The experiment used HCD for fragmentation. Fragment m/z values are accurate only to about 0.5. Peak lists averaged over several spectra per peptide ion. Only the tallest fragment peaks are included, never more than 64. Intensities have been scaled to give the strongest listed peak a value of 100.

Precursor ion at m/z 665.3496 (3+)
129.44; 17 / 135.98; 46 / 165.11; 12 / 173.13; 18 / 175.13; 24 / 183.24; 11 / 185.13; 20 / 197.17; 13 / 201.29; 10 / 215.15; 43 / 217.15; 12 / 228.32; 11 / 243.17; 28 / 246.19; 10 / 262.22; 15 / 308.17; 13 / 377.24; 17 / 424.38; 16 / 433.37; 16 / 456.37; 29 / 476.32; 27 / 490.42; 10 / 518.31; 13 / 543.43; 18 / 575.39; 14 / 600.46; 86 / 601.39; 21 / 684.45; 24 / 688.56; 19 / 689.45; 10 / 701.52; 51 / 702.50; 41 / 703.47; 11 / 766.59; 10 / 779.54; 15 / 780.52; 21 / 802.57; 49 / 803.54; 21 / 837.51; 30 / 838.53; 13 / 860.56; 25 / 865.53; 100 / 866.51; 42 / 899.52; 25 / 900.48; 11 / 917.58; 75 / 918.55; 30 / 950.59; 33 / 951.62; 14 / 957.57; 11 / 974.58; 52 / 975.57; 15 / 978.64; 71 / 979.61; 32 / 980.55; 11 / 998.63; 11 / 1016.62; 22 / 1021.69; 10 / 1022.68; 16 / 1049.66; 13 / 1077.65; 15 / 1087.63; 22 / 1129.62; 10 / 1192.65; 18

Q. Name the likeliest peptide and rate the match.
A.
1) VRDFPSYLVDTTGSPLAR, 99%

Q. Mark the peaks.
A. [(135.98, "Imm-Y"), (175.13, "y1+"), (228.32, "a2+"), (246.19, "y2+"), (308.17, "b5++"), (433.37, "b7++"), (456.37, "y4+"), (518.31, "b4+"), (543.43, "y5+"), (600.46, "y6+"), (601.39, "y6+ 13C"), (684.45, "b6-H2O+ or y7-NH3+"), (701.52, "y7+"), (802.57, "y8+"), (803.54, "y8+ 13C"), (837.51, "a7+"), (865.53, "b7+"), (866.51, "b7+ 13C"), (899.52, "y9-H2O+"), (900.48, "y9-H2O+ 13C"), (917.58, "y9+"), (918.55, "y9+ 13C"), (950.59, "a8+"), (978.64, "b8+"), (979.61, "b8+ 13C"), (998.63, "y10-H2O+"), (1016.62, "y10+"), (1077.65, "b9+"), (1129.62, "y11+"), (1192.65, "b10+")]